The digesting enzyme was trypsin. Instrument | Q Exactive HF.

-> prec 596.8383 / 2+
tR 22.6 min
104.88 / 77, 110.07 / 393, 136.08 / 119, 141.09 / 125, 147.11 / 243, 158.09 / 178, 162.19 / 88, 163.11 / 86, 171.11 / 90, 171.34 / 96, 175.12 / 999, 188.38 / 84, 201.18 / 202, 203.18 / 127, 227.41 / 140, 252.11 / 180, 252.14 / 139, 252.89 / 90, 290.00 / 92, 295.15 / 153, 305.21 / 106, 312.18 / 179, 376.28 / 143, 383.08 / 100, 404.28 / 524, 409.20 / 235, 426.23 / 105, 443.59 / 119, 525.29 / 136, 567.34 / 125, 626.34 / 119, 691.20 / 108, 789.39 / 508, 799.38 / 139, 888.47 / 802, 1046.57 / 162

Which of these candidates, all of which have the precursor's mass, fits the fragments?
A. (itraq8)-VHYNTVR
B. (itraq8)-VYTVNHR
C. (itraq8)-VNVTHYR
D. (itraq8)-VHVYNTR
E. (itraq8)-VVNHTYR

Candidate B.

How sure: 0.99
Peak assignments: 110.07 = imm. H, 136.08 = imm. Y, 158.09 = y1-17, 175.12 = y1, 252.11 = internal NH, 295.15 = y2-17, 305.21 = tag ion, 312.18 = y2, 376.28 = a1, 404.28 = b1, 409.20 = y3-17, 426.23 = y3, 525.29 = y4, 567.34 = b2, 626.34 = y5, 789.39 = y6